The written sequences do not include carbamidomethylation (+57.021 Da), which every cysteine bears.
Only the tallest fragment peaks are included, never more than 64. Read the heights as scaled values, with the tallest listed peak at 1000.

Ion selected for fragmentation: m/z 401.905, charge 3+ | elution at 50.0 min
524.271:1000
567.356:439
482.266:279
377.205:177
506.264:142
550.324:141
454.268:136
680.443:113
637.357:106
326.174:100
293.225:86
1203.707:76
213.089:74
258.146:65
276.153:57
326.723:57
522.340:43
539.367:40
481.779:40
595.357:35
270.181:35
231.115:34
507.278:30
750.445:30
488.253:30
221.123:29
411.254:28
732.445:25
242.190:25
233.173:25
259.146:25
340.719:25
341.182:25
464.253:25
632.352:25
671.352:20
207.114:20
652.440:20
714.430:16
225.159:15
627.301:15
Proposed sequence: LKPDLIFTEK - 0.99
Theoretical neutral mass: 1202.6911 Da
Intensity explained: 74%
Bonds covered: 6 of 9
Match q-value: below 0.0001
Precursor neutral mass: 1202.693 Da
Order taken from the database: L1-K2, P3-D4, E9-K10
Fragment ions: y4 (524.271); b5 (567.356); y3 (377.205); y4-H2O (506.264); b5-NH3 (550.324); b4 (454.268); b6 (680.443); y5 (637.357); internal-PDL (326.174); precursor (1203.707); internal-PD (213.089); y2-H2O (258.146); y2 (276.153); y6 (750.445); b2 (242.190); b6^2 (340.719); internal-KPD (341.182); a6 (652.440); b2-NH3 (225.159)

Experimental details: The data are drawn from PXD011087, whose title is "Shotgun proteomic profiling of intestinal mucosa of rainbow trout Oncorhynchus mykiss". Taxon: Oncorhynchus mykiss. Experimental condition: material: posterior intestinal mucosa; treatment: Yersinia ruckeri biotype 2 (A7959-11) bath exposure; time: 3 days post exposure; extract: FASP tryptic digest. Proteolytic enzyme: trypsin. Instrument for these spectra: TripleTOF 5600.